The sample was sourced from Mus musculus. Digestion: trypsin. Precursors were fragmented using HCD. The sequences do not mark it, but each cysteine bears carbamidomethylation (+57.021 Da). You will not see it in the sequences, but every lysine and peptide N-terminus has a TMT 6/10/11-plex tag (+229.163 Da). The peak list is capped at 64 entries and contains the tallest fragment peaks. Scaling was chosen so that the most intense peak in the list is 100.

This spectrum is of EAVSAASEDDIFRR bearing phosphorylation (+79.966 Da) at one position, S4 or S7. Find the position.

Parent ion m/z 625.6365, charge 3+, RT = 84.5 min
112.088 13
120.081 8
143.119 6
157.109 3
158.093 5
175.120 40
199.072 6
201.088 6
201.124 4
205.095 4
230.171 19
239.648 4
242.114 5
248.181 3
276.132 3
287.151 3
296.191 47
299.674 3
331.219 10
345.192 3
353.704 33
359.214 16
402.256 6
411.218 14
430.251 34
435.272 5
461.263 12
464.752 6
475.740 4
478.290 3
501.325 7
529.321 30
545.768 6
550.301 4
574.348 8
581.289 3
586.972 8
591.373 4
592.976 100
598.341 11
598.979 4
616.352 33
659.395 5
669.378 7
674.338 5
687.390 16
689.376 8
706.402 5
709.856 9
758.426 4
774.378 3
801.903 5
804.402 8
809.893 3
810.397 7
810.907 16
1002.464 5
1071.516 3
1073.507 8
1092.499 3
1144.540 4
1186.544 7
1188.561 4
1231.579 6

The signal assigned to b4 at 616.352, b5 at 687.390 and b6 at 758.426 is compatible with S7 and not with S4. The modified residue is S7: EAVSAAS[Phospho]EDDIFRR.

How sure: 99%
Annotation: 112.088 is immonium R-NH3; 120.081 is immonium F; 157.109 is y1-H2O; 158.093 is y1-NH3; 175.120 is y1; 230.171 is tag ion; 239.648 is y3(2+); 296.191 is y4(2+); 331.219 is y2; 345.192 is y5-NH3(2+); 353.704 is y5(2+); 359.214 is b1; 402.256 is a2; 411.218 is y6(2+); 430.251 is b2; 461.263 is y3-NH3; 475.740 is y7(2+); 478.290 is y3; 501.325 is a3; 529.321 is b3; 545.768 is y9-H3PO4(2+); 574.348 is y4-NH3; 581.289 is y10-H3PO4(2+); 591.373 is y4; 592.976 is prec-H3PO4(3+); 598.341 is b4-H2O; 616.352 is b4; 659.395 is a5; 669.378 is b5-H2O; 674.338 is y12-H3PO4(2+); 687.390 is b5; 689.376 is y5-NH3; 706.402 is y5; 709.856 is y13-H3PO4(2+); 758.426 is b6; 801.903 is b13-H3PO4(2+); 804.402 is y6-NH3; 1071.516 is b9-H3PO4; 1186.544 is b10-H3PO4